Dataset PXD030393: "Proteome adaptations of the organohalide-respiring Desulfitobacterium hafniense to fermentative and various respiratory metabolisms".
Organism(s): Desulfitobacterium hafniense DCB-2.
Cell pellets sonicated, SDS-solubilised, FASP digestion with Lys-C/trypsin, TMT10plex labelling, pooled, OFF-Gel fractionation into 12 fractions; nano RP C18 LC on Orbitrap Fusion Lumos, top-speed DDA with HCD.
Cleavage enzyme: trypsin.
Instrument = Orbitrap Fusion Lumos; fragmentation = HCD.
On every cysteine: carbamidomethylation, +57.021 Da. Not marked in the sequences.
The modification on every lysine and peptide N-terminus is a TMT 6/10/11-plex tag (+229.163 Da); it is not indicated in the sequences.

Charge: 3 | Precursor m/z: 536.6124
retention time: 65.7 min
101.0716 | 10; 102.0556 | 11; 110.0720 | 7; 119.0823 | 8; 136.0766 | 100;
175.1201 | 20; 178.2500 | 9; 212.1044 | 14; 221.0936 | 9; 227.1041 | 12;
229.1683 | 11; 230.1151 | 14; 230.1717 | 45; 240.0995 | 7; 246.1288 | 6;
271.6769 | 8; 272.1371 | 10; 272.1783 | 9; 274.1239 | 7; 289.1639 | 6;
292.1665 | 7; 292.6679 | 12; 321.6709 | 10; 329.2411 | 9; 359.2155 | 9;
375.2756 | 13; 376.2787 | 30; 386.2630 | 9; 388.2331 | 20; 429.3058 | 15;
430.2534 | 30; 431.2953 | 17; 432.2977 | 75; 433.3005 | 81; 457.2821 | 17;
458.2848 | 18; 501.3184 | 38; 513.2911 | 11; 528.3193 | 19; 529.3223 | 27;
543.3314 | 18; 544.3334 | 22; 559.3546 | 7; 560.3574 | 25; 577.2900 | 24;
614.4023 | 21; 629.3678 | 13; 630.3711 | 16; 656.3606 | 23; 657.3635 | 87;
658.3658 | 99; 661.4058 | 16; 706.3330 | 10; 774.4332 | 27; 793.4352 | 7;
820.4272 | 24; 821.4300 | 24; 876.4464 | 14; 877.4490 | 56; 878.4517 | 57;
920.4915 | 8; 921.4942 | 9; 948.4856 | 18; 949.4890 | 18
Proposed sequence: EAM(ox)EQCIIVNR
Estimated confidence: 90%
Theoretical neutral mass: 1606.8010 Da
Precursor error: +8.9 ppm
Backbone bonds with an ion: 10 of 10
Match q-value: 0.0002
Fragment annotation:
mz,ion
101.0716,immonium Q
102.0556,immonium E
175.1201,y1
230.1717,intact tag
272.1371,y2-NH3
289.1639,y2
359.2155,b1
388.2331,y3
430.2534,b2
501.3184,y4
513.2911,b3-CH4SO
577.2900,b3
614.4023,y5
706.3330,b4
774.4332,y6